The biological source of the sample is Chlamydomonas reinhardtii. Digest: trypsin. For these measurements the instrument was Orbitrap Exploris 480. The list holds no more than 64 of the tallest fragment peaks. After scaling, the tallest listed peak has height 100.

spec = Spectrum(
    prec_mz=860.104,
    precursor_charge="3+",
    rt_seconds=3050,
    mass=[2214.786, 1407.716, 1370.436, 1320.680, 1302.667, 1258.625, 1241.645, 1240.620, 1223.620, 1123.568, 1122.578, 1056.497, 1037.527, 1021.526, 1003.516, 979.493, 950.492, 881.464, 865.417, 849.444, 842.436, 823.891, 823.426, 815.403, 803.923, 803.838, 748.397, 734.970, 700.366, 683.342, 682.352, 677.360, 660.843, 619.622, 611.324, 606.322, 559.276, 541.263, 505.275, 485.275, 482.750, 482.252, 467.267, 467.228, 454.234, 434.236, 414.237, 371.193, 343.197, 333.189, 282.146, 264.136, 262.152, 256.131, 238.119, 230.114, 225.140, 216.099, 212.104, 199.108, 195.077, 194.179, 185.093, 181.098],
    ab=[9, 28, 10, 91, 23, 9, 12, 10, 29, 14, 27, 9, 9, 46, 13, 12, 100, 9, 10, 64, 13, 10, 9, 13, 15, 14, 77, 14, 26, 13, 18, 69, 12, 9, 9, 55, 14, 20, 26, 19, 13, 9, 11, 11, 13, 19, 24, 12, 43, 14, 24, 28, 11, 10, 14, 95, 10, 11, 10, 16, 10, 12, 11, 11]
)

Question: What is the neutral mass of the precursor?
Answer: 2577.290 Da, calculated as (m/z − 1.00728) × 3.

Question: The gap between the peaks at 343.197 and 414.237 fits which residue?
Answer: The interval measures 71.040 and matches alanine (A), residue mass 71.037.

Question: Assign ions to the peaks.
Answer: 262.152 [y2], 333.189 [y3], 434.236 [y4], 505.275 [y5], 606.322 [y6], 677.360 [y7], 748.397 [y8], 849.444 [y9], 950.492 [y10], 1021.526 [y11], 1122.578 [y12], 1223.620 [y13], 1320.680 [y14], 660.843 [y14²⁺], 1407.716 [y15], 230.114 [b2], 343.197 [b3], 414.237 [b4], 485.275 [b5], 700.366 [b7], 1258.625 [b13], 1003.516 [y11-H2O], 1302.667 [y14-H2O], 212.104 [b2-H2O], 467.267 [b5-H2O], 682.352 [b7-H2O], 683.342 [b7-NH3], 1240.620 [b13-H2O], 181.098 [internal PT-H2O], 185.093 [internal SP], 199.108 [internal PT], 216.099 [internal TN], 371.193 [internal PTTA], 559.276 [internal PTTATS]

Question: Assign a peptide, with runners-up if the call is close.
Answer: TQLAATNPTTATSPTTATTAATATASR (confidence 99%)